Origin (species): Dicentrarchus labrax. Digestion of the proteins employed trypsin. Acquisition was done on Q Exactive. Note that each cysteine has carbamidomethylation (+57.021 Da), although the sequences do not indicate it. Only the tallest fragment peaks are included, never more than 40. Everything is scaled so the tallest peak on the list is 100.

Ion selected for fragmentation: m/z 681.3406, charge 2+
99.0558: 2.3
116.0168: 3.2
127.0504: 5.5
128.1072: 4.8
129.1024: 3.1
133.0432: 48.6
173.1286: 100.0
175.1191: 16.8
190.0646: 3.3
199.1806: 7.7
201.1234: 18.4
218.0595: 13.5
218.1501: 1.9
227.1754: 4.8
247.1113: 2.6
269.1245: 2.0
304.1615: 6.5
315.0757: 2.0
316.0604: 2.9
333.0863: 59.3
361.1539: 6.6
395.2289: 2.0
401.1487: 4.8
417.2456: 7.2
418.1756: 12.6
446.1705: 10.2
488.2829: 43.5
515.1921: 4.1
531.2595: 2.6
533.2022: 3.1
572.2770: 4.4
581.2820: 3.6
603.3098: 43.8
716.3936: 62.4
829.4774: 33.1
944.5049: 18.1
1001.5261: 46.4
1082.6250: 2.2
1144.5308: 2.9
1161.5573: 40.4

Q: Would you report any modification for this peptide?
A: No modifications to list.

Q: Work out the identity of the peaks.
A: 175.1191 is y1; 304.1615 is y2; 417.2456 is y3; 488.2829 is y4; 603.3098 is y5; 716.3936 is y6; 829.4774 is y7; 944.5049 is y8; 1001.5261 is y9; 1161.5573 is y10; 581.2820 is y10++; 201.1234 is b2; 361.1539 is b3; 418.1756 is b4; 533.2022 is b5; 1144.5308 is y10-NH3; 572.2770 is y10-H2O++; 515.1921 is b5-H2O; 173.1286 is a2; 190.0646 is internal CG-CO; 199.1806 is internal IL-CO; 218.0595 is internal CG; 227.1754 is internal IL; 333.0863 is internal CGD; 446.1705 is internal ICGD; 133.0432 is Imm-C(cam)

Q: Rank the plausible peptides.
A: SICGDILDALER
Chance of being right: 99%
Runners-up: none close

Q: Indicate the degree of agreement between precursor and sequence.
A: The calculated m/z is 681.3401, so the error is +0.7 ppm.

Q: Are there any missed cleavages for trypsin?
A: Missed sites: 0.

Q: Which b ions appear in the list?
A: b2, b3, b4 and b5.